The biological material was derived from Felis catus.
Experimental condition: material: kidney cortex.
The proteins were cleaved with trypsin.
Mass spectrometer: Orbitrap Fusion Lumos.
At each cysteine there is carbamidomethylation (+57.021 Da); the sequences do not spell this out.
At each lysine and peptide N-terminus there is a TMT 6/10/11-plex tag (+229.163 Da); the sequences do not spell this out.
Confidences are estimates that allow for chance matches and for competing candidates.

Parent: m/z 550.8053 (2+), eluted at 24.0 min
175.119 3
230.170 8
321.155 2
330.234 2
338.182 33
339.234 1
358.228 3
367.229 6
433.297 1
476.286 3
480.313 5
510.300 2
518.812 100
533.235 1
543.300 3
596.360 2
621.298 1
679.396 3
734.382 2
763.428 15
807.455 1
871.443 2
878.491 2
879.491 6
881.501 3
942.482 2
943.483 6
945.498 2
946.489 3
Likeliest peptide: HLAPDYR
Estimated probability: 98%
Mods: only the fixed ones; Formula: C47[13C]4H78N13[15N]O13; Theoretical neutral mass: 1099.5977 Da; Mass error: -1.5 ppm; Bonds covered: 4 of 6; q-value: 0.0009; Measured neutral mass: 1099.596 Da; Stretches of unproven order: A3-D5
Assigned peaks:
  175.119 y1
  230.170 whole tag
  321.155 y2-NH3
  338.182 y2
  339.234 a1
  367.229 b1
  480.313 b2
  533.235 y4-NH3
  621.298 y5
  734.382 y6
  763.428 b5